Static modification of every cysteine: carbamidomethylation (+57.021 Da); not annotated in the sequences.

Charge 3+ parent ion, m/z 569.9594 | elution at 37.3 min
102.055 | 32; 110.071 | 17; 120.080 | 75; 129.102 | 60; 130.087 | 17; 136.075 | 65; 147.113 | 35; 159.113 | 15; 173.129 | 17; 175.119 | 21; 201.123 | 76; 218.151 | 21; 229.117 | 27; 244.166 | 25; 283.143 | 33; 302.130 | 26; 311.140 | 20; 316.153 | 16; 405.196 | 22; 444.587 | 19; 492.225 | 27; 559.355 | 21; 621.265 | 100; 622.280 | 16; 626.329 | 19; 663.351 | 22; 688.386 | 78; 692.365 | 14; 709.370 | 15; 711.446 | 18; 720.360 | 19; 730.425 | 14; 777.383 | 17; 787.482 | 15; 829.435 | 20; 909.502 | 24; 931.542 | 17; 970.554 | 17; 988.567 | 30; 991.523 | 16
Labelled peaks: 147.113: y1, 218.151: y2, 559.355: y5, 688.386: y6, 405.196: b3, 492.225: b4, 621.265: b5, 311.140: b5^2+, 129.102: y1-H2O, 130.087: y1-NH3, 201.123: y2-NH3, 302.130: b5-H2O^2+, 316.153: internal SEV, 102.055: Imm-E
Suggested sequence: RTM[Oxidation]SEVGGSVEDLIAK
Estimated probability: 0.90
Elemental formula: C70H122N20O27S
Intensity explained: 47%
Bonds covered: 7 of 15
From protein: Cathepsin D (CTSD, P07339)
Protein positions: 34-49
Species: Homo sapiens

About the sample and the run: The origin of the sample is Homo sapiens. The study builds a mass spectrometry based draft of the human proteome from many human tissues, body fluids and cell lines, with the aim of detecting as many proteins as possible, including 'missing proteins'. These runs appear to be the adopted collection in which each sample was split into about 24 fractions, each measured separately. Enzyme: trypsin. Tandem mass spectra were obtained by HCD.